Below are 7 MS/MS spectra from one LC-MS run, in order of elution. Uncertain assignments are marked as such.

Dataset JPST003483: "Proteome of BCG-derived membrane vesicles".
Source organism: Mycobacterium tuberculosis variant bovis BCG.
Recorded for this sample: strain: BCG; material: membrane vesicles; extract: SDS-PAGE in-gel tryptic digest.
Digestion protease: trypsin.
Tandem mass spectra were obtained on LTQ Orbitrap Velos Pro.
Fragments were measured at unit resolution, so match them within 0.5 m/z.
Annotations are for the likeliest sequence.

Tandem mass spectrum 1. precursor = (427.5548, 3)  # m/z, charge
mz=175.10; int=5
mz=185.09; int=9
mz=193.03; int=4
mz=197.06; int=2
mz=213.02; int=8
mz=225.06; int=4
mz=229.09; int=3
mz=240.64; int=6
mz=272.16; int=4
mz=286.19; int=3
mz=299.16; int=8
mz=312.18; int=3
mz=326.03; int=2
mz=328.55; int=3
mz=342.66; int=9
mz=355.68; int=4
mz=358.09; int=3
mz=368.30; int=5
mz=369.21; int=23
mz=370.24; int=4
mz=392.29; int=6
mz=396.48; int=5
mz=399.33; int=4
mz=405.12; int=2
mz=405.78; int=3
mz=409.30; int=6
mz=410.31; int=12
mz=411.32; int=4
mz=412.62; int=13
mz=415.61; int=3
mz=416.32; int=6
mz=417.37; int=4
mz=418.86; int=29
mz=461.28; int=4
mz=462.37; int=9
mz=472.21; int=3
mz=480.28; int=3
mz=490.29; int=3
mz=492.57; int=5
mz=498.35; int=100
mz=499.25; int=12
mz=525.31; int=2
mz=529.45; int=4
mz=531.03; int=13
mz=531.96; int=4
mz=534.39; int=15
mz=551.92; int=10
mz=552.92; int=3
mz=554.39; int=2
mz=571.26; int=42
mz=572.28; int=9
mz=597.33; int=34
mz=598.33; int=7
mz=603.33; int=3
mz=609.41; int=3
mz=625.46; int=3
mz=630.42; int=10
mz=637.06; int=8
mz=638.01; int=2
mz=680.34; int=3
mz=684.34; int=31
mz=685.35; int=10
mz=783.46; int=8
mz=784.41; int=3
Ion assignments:
y1 +R	175.10
y2 +H	312.18
y3 +G	369.21
y3 2+	185.09
y4 +E	498.35
y5 +V	597.33
y5 2+	299.16
y6 2+ +L	355.68
y8 2+ +NV	462.37
y9 2+ +H	531.03
b2 +(+57.02)-YH	358.09
b3 +N	472.21
b4 +V	571.26
b5 +L	684.34
b5 2+	342.66
b6 +V	783.46
b6 2+	392.29
y4-H2O	480.28
y3 13C	370.24
y4 13C	499.25
b4 13C	572.28
y5 13C	598.33
b5 13C	685.35
b6 13C	784.41
Interpretation: (+57.02)-YHNVLVEGHR
Est. probability: 85%
Also possible: something unlisted, probability 15%
Molecular formula: C56H85N19O16; Error: +0.3 ppm; Precursor neutral mass: 1279.643 Da

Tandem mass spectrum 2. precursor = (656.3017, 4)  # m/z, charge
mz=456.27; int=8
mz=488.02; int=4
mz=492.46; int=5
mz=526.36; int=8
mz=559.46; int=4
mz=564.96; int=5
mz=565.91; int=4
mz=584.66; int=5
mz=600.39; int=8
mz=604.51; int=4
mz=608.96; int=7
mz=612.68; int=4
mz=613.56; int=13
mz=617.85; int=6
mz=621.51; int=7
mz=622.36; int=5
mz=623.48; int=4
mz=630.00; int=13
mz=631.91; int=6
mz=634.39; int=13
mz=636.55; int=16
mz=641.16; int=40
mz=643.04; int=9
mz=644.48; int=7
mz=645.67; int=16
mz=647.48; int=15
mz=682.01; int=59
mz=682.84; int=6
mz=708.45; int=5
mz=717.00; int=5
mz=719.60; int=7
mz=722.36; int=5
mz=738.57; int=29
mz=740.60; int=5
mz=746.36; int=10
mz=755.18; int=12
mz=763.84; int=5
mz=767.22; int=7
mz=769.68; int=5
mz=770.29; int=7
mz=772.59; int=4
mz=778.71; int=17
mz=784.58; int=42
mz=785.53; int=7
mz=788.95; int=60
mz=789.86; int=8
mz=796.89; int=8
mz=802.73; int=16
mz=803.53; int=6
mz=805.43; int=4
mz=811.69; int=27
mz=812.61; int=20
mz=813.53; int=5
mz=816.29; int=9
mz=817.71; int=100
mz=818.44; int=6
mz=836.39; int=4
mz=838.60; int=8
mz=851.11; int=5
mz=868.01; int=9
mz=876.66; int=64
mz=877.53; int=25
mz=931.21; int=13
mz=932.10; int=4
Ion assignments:
y4	456.27
y11 2+	682.01
y12 2+ +L	738.57
y13 2+ +T	788.95
y19 3+	746.36
y20 3+ +D	784.58
y21 3+ +V	817.71
Interpretation: ATVDAYDGTVTLYQQDEKDPVLK plus an iron(III) ion in place of three protons (+52.911 Da), site not determined
Est. probability: 90%
Source protein: UPF0182 protein Rv3193c (Rv3193c, P9WFL3); Precursor neutral mass: 2621.178 Da

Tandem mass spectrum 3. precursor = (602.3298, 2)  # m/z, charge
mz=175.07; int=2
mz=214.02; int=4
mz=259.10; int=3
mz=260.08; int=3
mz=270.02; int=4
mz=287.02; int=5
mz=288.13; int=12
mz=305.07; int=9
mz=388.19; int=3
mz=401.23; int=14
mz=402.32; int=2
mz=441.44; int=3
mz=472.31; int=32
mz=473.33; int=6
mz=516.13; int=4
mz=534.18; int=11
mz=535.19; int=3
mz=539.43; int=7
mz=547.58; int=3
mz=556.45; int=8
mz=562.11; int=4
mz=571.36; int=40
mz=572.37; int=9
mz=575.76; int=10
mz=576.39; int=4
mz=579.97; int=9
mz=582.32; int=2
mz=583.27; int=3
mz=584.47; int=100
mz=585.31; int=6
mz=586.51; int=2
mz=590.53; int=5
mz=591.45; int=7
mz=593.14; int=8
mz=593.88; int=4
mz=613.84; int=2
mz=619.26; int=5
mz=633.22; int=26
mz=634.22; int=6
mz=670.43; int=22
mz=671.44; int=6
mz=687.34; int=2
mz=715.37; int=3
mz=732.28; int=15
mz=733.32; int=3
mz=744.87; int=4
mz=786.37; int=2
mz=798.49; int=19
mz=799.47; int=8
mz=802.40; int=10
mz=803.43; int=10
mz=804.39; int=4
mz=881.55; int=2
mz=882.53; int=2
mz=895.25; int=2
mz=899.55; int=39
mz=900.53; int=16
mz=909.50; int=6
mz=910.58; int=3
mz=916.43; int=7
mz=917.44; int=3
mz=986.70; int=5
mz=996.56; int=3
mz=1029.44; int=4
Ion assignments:
y1 +R	175.07
y2 +L	288.13
y3 +L	401.23
y4 +A	472.31
y5 +V	571.36
y6 +V	670.43
y7 +Q	798.49
y8 +T	899.55
y9 +S	986.70
b2 +(+57.02)-C(+57.02)S	305.07
b4 +TQ	534.18
b5 +V	633.22
b6 +V	732.28
b8 +AL	916.43
b9 +L	1029.44
y8-H2O	881.55
b2-H2O	287.02
b3-H2O	388.19
b4-H2O	516.13
b6-NH3	715.37
b7-NH3	786.37
prec-H2O 2+	593.14
y3 13C	402.32
y4 13C	473.33
b4 13C	535.19
y5 13C	572.37
b5 13C	634.22
y6 13C	671.44
b6 13C	733.32
y7 13C	799.47
y8 13C	900.53
b8 13C	917.44
Interpretation: (+57.02)-C(+57.02)STQVVALLR
Est. probability: 90%
Molecular formula: C50H90N16O16S; Error: +0.8 ppm; Source protein: Glycerol-3-phosphate dehydrogenase 2 (glpD2, P9WN79); Precursor neutral mass: 1202.645 Da

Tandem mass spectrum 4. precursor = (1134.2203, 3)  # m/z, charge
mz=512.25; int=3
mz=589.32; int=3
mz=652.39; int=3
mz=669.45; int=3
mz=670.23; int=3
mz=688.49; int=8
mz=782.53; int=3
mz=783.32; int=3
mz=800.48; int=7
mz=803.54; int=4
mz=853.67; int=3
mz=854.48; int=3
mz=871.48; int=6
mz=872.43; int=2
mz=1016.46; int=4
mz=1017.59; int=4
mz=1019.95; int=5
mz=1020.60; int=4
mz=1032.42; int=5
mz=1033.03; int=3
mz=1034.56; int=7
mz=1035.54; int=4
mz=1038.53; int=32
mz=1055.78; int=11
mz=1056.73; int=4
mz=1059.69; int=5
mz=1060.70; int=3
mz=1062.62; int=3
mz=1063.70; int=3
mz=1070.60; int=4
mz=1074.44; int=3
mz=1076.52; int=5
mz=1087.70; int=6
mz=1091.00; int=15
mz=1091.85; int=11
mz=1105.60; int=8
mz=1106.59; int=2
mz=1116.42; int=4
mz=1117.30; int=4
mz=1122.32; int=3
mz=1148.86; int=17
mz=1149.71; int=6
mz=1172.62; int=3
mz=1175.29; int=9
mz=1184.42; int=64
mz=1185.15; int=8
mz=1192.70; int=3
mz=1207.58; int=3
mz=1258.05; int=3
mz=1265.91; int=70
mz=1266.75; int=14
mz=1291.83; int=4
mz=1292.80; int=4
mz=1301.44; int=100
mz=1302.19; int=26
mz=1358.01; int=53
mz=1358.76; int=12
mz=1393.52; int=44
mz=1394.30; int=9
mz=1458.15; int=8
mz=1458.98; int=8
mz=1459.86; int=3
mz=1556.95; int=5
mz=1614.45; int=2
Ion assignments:
y5	589.32
y6 +V	688.49
y7 +D	803.54
y10 +ANA	1059.69
y11 +L	1172.62
y21 2+	1055.78
y22 2+ +A	1091.00
y23 2+ +N(+0.98)	1148.86
y24 2+ +A	1184.42
y25 2+ +Y	1265.91
y26 2+ +A	1301.44
y27 2+ +I	1358.01
y28 2+ +A	1393.52
y29 2+ +E	1458.15
y31 2+ +PT	1556.95
y31 3+	1038.53
b8	800.48
b9 +A	871.48
b10 +Y	1034.56
b11 +A	1105.60
y24-H2O 2+	1175.29
b7-H2O	669.45
b8-H2O	782.53
b9-NH3	854.48
b10-H2O	1016.46
b10-NH3	1017.59
b22-H2O 2+	1062.62
b9 13C	872.43
b10 13C	1035.54
y10 13C	1060.70
b11 13C	1106.59
Interpretation: SSNPTEAIAYAN(+0.98)AASTLAAHAQSLANADVQSAQR
Est. probability: 90%
Also possible: SSNPTEAIAYANAASTLAAHAQ(+0.98)SLANADVQSAQR, probability 5%
These differ only in where the modification sits.
Molecular formula: C141H226N44O54; Error: +2.9 ppm; Source protein: UPF0603 protein Rv2345 (Rv2345, P9WFJ5); Precursor neutral mass: 3399.639 Da

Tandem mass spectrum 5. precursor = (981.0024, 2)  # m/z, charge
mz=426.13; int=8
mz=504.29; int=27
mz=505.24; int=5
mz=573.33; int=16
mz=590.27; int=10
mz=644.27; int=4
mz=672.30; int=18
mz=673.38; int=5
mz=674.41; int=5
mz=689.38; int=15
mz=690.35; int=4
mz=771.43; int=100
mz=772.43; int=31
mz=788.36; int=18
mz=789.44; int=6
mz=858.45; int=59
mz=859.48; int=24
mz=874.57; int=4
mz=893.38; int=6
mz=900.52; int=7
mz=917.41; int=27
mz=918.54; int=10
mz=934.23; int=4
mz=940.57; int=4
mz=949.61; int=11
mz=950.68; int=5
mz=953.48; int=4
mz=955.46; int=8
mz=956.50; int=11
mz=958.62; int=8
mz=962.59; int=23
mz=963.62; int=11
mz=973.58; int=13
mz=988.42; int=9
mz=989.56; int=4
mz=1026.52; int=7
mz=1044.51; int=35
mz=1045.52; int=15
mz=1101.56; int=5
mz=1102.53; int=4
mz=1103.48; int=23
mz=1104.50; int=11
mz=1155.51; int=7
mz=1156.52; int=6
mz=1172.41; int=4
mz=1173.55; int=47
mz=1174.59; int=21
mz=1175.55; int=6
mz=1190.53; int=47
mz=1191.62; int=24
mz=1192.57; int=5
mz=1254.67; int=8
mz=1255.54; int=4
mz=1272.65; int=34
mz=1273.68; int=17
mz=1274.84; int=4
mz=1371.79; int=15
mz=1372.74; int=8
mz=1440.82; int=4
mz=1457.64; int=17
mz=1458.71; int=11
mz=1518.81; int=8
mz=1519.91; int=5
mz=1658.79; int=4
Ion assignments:
y4	504.29
y6 +GI	674.41
y7 +P	771.43
y8 +S	858.45
y9 +D	973.58
y10 +A	1044.51
y11 +E	1173.55
y12 +V	1272.65
y13 +V	1371.79
y14 +F	1518.81
b6	590.27
b7 +V	689.38
b8 +V	788.36
b9 +E	917.41
b10 +A	988.42
b11 +D	1103.48
b12 +S	1190.53
b15 +PGI	1457.64
y9-H2O	955.46
y9-NH3	956.50
y10-H2O	1026.52
y11-H2O	1155.51
y12-H2O	1254.67
y16-H2O	1658.79
b7-NH3	672.30
b12-H2O	1172.41
y4 13C	505.24
b7-NH3 13C	673.38
b7 13C	690.35
y7 13C	772.43
b8 13C	789.44
y8 13C	859.48
b9 13C	918.54
b10 13C	989.56
y10 13C	1045.52
b11 13C	1104.50
y11 13C	1174.59
b12 13C	1191.62
y12 13C	1273.68
y13 13C	1372.74
b15 13C	1458.71
y14 13C	1519.91
Interpretation: (+57.02)-GGISAFVVEADSPGITVER
Est. probability: 65%
Also possible: something unlisted, probability 35%
Precursor neutral mass: 1959.990 Da

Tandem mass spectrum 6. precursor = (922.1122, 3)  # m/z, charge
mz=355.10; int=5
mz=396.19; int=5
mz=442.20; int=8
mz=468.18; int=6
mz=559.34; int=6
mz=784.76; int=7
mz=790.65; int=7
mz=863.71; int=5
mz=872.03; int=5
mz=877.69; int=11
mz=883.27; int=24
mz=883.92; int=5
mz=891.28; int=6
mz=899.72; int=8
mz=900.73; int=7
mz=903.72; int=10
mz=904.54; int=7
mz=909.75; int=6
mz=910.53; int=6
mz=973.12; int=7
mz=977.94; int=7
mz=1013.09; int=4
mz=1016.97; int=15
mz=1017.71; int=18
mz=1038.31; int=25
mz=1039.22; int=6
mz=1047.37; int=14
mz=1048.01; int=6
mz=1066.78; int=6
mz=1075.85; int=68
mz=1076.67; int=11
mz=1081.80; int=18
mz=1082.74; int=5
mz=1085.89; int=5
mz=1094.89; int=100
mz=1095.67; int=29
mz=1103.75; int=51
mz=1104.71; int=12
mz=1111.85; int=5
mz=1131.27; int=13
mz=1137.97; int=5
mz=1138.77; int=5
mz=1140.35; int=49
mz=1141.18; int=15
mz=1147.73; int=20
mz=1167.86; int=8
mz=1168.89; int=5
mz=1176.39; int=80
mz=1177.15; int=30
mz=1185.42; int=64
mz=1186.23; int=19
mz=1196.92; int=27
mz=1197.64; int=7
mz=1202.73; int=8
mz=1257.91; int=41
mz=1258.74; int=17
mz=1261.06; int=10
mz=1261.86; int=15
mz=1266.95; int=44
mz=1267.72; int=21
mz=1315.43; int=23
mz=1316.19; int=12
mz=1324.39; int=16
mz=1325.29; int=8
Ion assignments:
y3 +YDV	396.19
y4 +Y	559.34
y17 2+	1075.85
y18 2+ +E	1140.35
y19 2+ +I	1196.92
y20 2+ +E	1261.06
b17 2+	1047.37
b18 2+ +L	1103.75
b19 2+ +Y	1185.42
b20 2+ +Y	1266.95
b21 2+ +D	1324.39
b21 3+	883.27
y18-H2O 2+	1131.27
b3-H2O	355.10
b4-H2O	468.18
b9 or b17-H2O 2+	1038.31
Interpretation: ENEIEPVNIRPH(+57.02)PYEFALYYDV
Est. probability: 55%
Also possible: ENEIEPVNIRPHPYE(+57.02)FALYYDV, probability 15%; something unlisted, probability 30%
These differ only in where the modification sits.
Precursor neutral mass: 2763.315 Da

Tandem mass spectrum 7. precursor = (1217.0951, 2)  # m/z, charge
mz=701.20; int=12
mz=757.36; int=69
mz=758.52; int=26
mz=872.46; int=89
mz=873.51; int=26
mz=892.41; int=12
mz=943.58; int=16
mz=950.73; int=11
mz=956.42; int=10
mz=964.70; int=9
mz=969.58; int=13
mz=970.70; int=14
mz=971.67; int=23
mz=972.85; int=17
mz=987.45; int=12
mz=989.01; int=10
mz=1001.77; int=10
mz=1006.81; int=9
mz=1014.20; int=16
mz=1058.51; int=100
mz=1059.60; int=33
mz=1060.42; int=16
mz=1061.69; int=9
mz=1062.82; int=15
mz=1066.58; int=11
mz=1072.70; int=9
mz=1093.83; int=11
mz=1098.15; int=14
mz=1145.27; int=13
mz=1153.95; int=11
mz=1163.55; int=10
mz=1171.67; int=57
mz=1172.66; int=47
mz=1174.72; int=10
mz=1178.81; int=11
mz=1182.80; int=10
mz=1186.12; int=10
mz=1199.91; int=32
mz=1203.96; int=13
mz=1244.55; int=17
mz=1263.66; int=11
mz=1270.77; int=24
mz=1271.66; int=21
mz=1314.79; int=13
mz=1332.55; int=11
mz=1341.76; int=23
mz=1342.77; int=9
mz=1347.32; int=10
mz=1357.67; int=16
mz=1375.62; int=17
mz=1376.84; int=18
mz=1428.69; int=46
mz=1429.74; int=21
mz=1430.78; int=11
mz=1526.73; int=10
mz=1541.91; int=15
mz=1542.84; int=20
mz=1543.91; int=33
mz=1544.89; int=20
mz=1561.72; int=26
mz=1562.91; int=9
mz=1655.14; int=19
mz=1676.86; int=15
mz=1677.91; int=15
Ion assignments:
y7	757.36
y8 +D	872.46
y9 +V	971.67
y10 +S	1058.51
y11 +L	1171.67
y12 +V	1270.77
y13 +A	1341.76
y14 +S	1428.69
y15 +L	1541.91
b9	892.41
b12 +LSA	1163.55
b14 +VL	1375.62
b16 +SV	1561.72
b17 +D	1676.86
b10-H2O	987.45
b13-H2O	1244.55
b14-H2O	1357.67
b16-H2O	1543.91
y7 13C	758.52
y8 13C	873.51
y9 13C	972.85
y10 13C	1059.60
y11 13C	1172.66
y12 13C	1271.66
y13 13C	1342.77
y14 13C	1429.74
b16-H2O 13C	1544.89
b16 13C	1562.91
b17 13C	1677.91
Interpretation: FADDN(+0.98)GSALLSAVLSVDPEDLGAR
Est. probability: 80%
Also possible: something unlisted, probability 20%
Precursor neutral mass: 2432.176 Da